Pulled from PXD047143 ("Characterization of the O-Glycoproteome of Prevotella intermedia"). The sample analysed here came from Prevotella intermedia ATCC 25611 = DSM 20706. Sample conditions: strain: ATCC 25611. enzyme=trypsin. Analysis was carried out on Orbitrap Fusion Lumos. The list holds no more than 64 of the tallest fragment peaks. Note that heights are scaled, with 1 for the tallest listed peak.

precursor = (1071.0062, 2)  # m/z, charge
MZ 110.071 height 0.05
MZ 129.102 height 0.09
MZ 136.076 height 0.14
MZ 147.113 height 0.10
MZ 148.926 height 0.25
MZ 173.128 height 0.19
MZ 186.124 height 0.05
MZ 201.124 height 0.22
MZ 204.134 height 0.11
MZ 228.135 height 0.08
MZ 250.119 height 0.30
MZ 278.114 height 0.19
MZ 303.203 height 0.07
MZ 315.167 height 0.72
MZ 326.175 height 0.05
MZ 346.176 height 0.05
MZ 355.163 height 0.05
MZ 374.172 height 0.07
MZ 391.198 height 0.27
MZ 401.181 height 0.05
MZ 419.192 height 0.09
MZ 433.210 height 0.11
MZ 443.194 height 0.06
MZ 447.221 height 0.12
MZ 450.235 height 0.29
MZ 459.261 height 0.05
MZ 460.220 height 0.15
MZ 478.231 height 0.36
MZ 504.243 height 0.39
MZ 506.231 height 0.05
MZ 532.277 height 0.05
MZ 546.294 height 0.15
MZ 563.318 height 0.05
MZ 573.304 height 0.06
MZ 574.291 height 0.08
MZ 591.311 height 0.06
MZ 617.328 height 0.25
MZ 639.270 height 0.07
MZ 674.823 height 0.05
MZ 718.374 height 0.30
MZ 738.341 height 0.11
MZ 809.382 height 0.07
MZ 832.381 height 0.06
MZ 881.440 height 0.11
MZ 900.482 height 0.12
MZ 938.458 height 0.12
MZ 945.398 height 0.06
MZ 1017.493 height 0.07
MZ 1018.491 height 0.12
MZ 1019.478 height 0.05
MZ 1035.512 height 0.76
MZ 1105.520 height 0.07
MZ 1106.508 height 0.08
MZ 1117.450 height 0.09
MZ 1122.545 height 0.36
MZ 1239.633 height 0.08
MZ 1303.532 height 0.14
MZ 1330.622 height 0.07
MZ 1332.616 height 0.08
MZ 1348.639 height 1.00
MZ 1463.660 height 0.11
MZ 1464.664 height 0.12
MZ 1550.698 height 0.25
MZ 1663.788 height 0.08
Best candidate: SLNYLSDPESPGYTLGNEGK
Posterior probability: 99%
Modifications: none
Error: +0.8 ppm
Bond coverage: 16 of 19
Neutral mass: 2139.998 Da
Peptide ends: one end was not made by the enzyme
Stretches of unproven order: S1-L2, P8-E9, N17-E18
Matched peaks: y1-H2O at 129.102, Imm-Y at 136.076, y1 at 147.113, a2 at 173.128, y2-H2O at 186.124, b2 at 201.124, y2 at 204.134, int. LN at 228.135, int. NY-CO at 250.119, int. NY at 278.114, b3 at 315.167, int. LNY at 391.198, int. PGYT at 419.192, y4 at 447.221, a4 at 450.235, b4-H2O at 460.220, b4 at 478.231, y5 at 504.243, int. PGYTL at 532.277, a5 at 563.318, b5-H2O at 573.304, b5-NH3 at 574.291, b5 at 591.311, y6 at 617.328, y13 2+ at 674.823, y7 at 718.374, y8 at 881.440, y9 at 938.458, y10-H2O at 1017.493, y10-NH3 at 1018.491, b9 at 1019.478, y10 at 1035.512, y11-NH3 at 1105.520, b10 at 1106.508, y11 at 1122.545, y13-H2O at 1330.622, y13 at 1348.639, y14 at 1463.660, y14 iso1 at 1464.664, y15 at 1550.698, y16 at 1663.788